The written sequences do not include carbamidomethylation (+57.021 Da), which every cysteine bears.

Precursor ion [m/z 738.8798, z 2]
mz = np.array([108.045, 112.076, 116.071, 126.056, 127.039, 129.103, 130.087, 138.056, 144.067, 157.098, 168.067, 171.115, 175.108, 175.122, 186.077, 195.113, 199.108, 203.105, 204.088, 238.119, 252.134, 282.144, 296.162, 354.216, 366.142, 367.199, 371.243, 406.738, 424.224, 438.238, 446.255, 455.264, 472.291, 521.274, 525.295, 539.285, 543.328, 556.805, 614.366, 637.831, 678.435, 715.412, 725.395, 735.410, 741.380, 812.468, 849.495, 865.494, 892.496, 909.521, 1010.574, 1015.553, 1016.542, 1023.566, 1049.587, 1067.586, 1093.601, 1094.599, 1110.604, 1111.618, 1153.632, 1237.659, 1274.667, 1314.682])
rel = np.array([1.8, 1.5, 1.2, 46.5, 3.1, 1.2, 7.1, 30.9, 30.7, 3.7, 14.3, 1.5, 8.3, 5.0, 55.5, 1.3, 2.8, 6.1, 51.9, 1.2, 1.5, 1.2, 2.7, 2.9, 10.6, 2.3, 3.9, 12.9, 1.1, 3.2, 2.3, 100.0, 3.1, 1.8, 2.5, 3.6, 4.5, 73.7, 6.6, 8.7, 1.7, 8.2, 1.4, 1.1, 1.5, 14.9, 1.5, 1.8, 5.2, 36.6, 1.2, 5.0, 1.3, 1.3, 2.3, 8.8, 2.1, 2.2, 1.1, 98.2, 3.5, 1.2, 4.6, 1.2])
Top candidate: TTPPTAATPVR with O-linked sugar of composition HexNAc1Hex1 (+365.132 Da); the site is not settled
Probability correct: 0.90
Peak identities: y1 +R = 175.122, y3 +PV = 371.243, y4 +T = 472.291, y5 +A = 543.328, y6 +A = 614.366, y7 +T = 715.412, y8 +P = 812.468, y8++ = 406.738, y9 +P = 909.521, y9++ = 455.264, y10 +T = 1010.574, b2 +TT = 203.105, b8 = 741.380, y3-NH3 = 354.216, y9-NH3 = 892.496, y9-H2O++ = 446.255, b3-H2O = 282.144, a2 = 175.108, oxonium HexNAc fragment = 138.056, oxonium HexNAc fragment = 144.067, oxonium HexNAc-2H2O = 168.067, oxonium HexNAc-H2O = 186.077, oxonium HexNAc = 204.088, oxonium HexHexNAc = 366.142, Y0 = 1111.618, Y1 = 1314.682, int(TP-CO) = 171.115, int(PP) = 195.113, int(TP) = 199.108, int(TPP) = 296.162, int(PPTA) = 367.199, int(PPTAA) = 438.238, int(PPTAAT) = 539.285

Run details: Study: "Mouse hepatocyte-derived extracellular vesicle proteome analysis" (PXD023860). Organism of origin: Mus musculus. Sample details: strain: AML12; material: extracellular vesicles from hepatocyte conditioned medium; genotype: wild type; medium: serum-free medium; time: 48 h conditioning; extract: ultracentrifugation EV pellet. enzyme=trypsin. Instrument = Q Exactive.